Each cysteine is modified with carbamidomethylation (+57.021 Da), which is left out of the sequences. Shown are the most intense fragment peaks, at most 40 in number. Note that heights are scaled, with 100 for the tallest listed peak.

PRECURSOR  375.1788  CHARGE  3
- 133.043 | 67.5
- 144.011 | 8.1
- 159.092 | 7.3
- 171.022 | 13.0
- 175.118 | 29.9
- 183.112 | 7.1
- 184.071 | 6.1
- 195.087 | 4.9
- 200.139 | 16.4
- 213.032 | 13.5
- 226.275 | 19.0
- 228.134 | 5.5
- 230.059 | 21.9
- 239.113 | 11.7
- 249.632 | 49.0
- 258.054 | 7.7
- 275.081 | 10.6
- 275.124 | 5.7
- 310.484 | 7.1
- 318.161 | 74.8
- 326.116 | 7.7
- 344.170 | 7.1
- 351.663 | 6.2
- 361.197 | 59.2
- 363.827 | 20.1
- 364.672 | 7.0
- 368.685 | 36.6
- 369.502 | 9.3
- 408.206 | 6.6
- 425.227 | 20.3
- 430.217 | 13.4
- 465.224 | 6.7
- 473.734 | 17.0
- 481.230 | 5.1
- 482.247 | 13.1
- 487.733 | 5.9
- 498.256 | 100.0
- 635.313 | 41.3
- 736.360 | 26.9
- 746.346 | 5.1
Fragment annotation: [(175.118, "y1"), (361.197, "y2"), (498.256, "y3"), (249.632, "y3++"), (635.313, "y4"), (318.161, "y4++"), (736.360, "y5"), (368.685, "y5++"), (425.227, "y6++"), (482.247, "y7++"), (275.081, "b2"), (344.170, "y2-NH3"), (481.230, "y3-NH3"), (473.734, "y7-NH3++"), (258.054, "b2-NH3"), (133.043, "a1"), (369.502, "p-NH3+++"), (200.139, "internal NL-CO"), (228.134, "internal NL"), (239.113, "internal TH"), (275.124, "internal HH"), (159.092, "W immonium")]
Peptide: CNLTHHWR
Probability: 99%
PTMs: only the fixed ones | Calculated monoisotopic mass: 1122.5141 Da | Error: +0.4 ppm | Share of listed intensity explained: 78% | Bond coverage: 7 of 7 | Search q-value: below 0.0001 | Protein: glutamate--tRNA ligase (CHLRE_11g467547v5, A8JF35) | Position in protein: 395-402 | Protein's organism: Chlamydomonas reinhardtii | Precursor neutral mass: 1122.515 Da

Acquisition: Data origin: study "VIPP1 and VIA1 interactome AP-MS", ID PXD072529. Organisms in this study: Synechocystis sp. PCC 6803 and Chlamydomonas reinhardtii. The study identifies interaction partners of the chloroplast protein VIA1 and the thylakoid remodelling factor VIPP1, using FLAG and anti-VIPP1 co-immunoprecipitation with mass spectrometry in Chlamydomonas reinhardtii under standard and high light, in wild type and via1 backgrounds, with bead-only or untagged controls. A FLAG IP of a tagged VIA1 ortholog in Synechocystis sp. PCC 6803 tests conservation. Conditions of this sample: extract: co-immunoprecipitation eluate, in-gel trypsin digest. Protease for the digest: trypsin. MS/MS fragmentation: HCD.